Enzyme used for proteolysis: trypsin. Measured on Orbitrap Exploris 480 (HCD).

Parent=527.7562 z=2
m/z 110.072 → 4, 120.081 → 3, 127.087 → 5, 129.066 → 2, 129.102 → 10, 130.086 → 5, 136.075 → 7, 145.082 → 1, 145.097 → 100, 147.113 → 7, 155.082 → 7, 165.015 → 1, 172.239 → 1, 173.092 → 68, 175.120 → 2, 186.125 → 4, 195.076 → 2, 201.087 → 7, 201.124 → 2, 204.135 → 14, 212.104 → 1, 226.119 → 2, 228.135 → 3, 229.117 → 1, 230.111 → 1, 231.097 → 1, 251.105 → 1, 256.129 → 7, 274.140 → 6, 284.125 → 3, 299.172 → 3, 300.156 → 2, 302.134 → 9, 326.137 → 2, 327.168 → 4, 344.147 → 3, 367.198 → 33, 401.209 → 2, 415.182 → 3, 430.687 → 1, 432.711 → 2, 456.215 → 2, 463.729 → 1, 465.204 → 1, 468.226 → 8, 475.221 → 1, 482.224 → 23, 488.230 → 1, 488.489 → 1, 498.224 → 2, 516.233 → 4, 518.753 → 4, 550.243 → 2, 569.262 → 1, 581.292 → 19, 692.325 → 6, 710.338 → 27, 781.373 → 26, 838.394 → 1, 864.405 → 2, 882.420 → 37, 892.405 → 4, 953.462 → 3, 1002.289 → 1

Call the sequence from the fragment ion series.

Taking the precursor at m/z 527.7562 with its charge of 2+, we get a neutral mass of 1053.498 Da.

We read the y series from the C-terminus, starting from water plus a proton (19.018):
y1 147.113: +128.095 = K
y2 204.135: +57.022 = G
y3 367.198: +163.063 = Y
y4 482.224: +115.026 = D
y5 581.292: +99.068 = V
y6 710.338: +129.046 = E
y7 781.373: +71.035 = A
y8 882.420: +101.047 = T
y9 953.462: +71.042 = A
Subtract the last y ion from the whole peptide (MH+): 101.04 = T

b ladder, starting at 1.007 for a proton, read from the N-terminus:
b2 173.092: +172.085 = a gap that could be A + T
b3 274.140: +101.048 = T

Answer: the peptide is TATAEVDYGK, with calculated mass 1053.498 Da.

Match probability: 0.99
Peak assignments: 145.097 [a2] | 173.092 [b2] | 882.420 [y8] | 367.198 [y3] | 710.338 [y6] | 781.373 [y7] | 482.224 [y4] | 581.292 [y5] | 204.135 [y2] | 129.102 [y1-H2O] | 302.134 [TAE internal] | 468.226 [y9-H2O++] | 155.082 [b2-H2O] | 136.075 [imm(Y)] | 147.113 [y1] | 201.087 [AE internal] | 256.129 [b3-H2O] | 692.325 [y6-H2O] | 274.140 [b3] | 130.086 [y1-NH3] | 518.753 [precursor-H2O++] | 327.168 [b4-H2O] | 186.125 [y2-H2O] | 953.462 [y9] | 344.147 [EVD internal] | 415.182 [AEVD internal] | 284.125 [TAE-H2O internal] | 864.405 [y8-H2O] | 432.711 [y8-H2O++] | 300.156 [AEV internal] | 326.137 [EVD-H2O internal] | 201.124 [EV-CO internal] | 229.117 [EV internal]